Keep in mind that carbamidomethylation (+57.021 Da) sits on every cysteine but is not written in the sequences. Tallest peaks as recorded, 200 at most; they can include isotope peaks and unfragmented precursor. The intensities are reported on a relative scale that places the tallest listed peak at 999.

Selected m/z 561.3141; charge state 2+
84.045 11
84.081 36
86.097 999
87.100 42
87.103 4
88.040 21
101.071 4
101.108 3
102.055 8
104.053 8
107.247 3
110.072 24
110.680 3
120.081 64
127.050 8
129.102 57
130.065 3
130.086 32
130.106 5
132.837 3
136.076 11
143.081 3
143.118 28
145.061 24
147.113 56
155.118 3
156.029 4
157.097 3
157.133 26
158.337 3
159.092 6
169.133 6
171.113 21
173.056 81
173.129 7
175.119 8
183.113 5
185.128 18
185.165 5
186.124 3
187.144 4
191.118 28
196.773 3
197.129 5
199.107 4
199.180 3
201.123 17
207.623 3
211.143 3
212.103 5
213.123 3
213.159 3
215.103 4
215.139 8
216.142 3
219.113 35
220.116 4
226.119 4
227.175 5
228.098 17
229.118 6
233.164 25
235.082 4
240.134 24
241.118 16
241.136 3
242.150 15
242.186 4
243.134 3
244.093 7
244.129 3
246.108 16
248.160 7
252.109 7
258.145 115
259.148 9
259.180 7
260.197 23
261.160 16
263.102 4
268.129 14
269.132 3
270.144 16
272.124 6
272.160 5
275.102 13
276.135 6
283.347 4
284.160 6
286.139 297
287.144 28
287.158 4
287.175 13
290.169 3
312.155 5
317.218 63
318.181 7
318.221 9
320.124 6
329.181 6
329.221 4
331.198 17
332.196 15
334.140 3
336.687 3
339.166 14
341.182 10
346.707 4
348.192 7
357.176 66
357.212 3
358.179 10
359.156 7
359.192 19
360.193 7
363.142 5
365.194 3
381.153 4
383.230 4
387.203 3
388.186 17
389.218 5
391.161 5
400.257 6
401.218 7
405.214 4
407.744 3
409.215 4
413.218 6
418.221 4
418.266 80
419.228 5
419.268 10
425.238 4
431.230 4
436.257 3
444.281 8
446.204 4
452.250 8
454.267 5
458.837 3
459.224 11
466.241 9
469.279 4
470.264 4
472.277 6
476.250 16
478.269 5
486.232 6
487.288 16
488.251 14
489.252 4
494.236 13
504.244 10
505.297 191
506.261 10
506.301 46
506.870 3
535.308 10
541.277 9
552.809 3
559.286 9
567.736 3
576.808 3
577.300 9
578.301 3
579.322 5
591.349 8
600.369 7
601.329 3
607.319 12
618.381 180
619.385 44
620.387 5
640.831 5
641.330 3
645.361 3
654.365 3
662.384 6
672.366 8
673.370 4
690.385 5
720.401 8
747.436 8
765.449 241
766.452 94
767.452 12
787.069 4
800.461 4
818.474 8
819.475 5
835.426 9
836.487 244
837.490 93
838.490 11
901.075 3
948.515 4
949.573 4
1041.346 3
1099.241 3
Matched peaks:
* 147.11 = y1
* 260.20 = y2
* 317.22 = y3
* 418.27 = y4
* 505.30 = y5
* 618.38 = y6
* 765.45 = y7
* 383.23 = y7 2+
* 836.49 = y8
* 949.57 = y9
* 173.06 = b2
* 286.14 = b3
* 357.18 = b4
* 504.24 = b5
* 129.10 = y1-H2O
* 130.09 = y1-NH3
* 242.19 = y2-H2O
* 400.26 = y4-H2O
* 487.29 = y5-H2O
* 600.37 = y6-H2O
* 747.44 = y7-H2O
* 818.47 = y8-H2O
* 268.13 = b3-H2O
* 339.17 = b4-H2O
* 486.23 = b5-H2O
* 88.04 = a1
* 145.06 = a2
* 258.15 = a3
* 329.18 = a4
* 476.25 = a5
* 143.12 = int(GL-CO)
* 157.13 = int(LA-CO)
* 171.11 = int(GL)
* 173.13 = int(LS-CO)
* 183.11 = int(LS-H2O)
* 185.13 = int(LA)
* 191.12 = int(AF-CO)
* 201.12 = int(LS)
* 219.11 = int(AF)
* 228.10 = int(STG-H2O)
* 233.16 = int(FL-CO)
* 242.15 = int(GLA)
* 246.11 = int(STG)
* 261.16 = int(FL)
* 272.16 = int(TGL)
* 332.20 = int(LAF)
* 348.19 = int(FLS)
* 359.19 = int(LSTG)
* 389.22 = int(GLAF)
* 419.23 = int(AFLS)
* 84.08 = K-NH3 immonium
* 86.10 = L/I immonium
* 101.11 = K immonium
* 120.08 = F immonium
* 87.10 = L/I immonium isotope
* 130.11 = y1-H2O isotope
* 220.12 = int(AF) isotope
* 259.15 = a3 isotope
* 269.13 = b3-H2O isotope
* 287.14 = b3 isotope
* 318.22 = y3 isotope
* 358.18 = b4 isotope
* 360.19 = int(LSTG) isotope
* 419.27 = y4 isotope
* 506.30 = y5 isotope
* 619.39 = y6 isotope
* 620.39 = y6 2nd isotope
* 766.45 = y7 isotope
* 767.45 = y7 2nd isotope
* 837.49 = y8 isotope
* 838.49 = y8 2nd isotope
What it could be:
* DGLAFLSTGLK (0.99)
Modified residues: none; Formula: C51H84N12O16; Cleavages seen: 9 of 10; Taxon: Dicentrarchus labrax; Observed mass: 1120.614 Da; Stretches of unproven order: D1-G2
Further peaks fit a co-eluting peptide: IENHLLVSGVDILYHSSLTK [z=4] - b2 243.13, y2 248.16, b4 494.24, y5 535.31, b5 607.32, y6 672.37, b6 720.40, b7 819.48, y7 835.43, y8 948.52

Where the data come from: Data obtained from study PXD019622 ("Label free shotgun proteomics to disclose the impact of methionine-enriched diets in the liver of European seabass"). The sample material stems from Dicentrarchus labrax. The digesting enzyme was trypsin. MS used: Q Exactive.